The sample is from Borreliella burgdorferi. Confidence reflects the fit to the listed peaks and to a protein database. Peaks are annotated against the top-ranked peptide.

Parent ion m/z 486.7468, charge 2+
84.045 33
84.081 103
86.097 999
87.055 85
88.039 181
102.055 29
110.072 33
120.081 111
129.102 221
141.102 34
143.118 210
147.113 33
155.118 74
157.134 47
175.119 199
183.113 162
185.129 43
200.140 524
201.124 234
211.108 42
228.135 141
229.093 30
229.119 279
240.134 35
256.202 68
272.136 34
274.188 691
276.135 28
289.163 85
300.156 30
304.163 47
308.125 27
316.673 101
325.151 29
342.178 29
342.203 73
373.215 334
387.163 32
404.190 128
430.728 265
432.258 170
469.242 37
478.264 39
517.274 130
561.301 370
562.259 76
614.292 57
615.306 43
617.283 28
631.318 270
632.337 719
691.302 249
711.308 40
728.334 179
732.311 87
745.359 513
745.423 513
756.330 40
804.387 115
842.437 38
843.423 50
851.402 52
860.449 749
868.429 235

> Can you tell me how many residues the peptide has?
8 amino acid residues.

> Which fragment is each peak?
y2 +RN 289.163, y3 +N[+0.9840] 404.190, y4 +I 517.274, y5 +N 631.318, y6 +N 745.359, b2 +NL 228.135, b3 +N 342.178, y2-NH3 272.136, y3-NH3 387.163, y5-NH3 614.292, y6-NH3 728.334, b2-NH3 211.108, b3-NH3 325.151, a1 87.055, a2 200.140, imm(L/I) 86.097

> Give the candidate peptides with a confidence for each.
NLNNIN[+0.9840]RN
ID confidence: 90%
Other candidates: NLNNINRN[+0.9840] - 10%

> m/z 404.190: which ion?
At m/z 404.190 the ion is y3, which denotes the last 3 residues (NRN), charge 1+.

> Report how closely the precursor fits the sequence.
From the calculated m/z, 486.7465, an error of +0.6 ppm follows.

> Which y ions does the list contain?
y2, y3, y4, y5 and y6.